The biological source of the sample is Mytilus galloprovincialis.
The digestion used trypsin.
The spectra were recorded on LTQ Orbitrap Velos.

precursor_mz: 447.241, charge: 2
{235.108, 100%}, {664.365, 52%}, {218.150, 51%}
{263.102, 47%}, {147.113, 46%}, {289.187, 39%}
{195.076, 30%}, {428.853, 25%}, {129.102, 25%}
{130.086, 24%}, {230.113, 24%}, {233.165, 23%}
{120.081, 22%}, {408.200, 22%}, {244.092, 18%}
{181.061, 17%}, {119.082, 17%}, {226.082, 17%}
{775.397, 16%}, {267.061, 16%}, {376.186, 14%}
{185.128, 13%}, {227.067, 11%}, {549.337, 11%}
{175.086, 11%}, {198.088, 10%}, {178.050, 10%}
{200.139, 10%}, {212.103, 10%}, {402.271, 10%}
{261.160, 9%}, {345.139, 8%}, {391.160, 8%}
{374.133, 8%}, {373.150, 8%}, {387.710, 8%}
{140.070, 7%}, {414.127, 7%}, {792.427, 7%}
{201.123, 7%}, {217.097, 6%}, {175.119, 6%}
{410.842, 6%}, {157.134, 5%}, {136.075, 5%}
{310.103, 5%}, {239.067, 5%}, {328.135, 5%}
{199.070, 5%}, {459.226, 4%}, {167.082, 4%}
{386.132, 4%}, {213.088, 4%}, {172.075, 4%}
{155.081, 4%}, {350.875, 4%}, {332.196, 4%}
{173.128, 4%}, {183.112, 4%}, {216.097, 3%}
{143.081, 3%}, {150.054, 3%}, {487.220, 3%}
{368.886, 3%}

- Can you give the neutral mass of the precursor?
  With 1.00728 as the proton mass, (m/z − 1.00728) × 2 = 892.467 Da.

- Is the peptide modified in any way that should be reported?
  No, none to report.

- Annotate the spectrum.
  147.11 is y1 +K; 218.15 is y2 +A; 289.19 is y3 +A; 402.27 is y4 +I; 549.34 is y5 +F; 664.37 is y6 +D; 792.43 is y7 +Q; 230.11 is b2 +TQ; 345.14 is b3 +D; 129.10 is y1-18; 130.09 is y1-17; 200.14 is y2-18; 201.12 is y2-17; 775.40 is y7-17; 387.71 is y7-18^2; 212.10 is b2-18; 213.09 is b2-17; 332.20 is internal FIA; 376.19 is internal DFI; 391.16 is internal QDF; 120.08 is imm F

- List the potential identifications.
  TQDFIAAK
Assignment confidence: 99%

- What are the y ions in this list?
  y1, y2, y3, y4, y5, y6 and y7.

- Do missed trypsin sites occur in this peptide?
  No missed sites.

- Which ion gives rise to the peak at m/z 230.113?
  m/z 230.113: b2, the first 2 residues (TQ), charge 1+.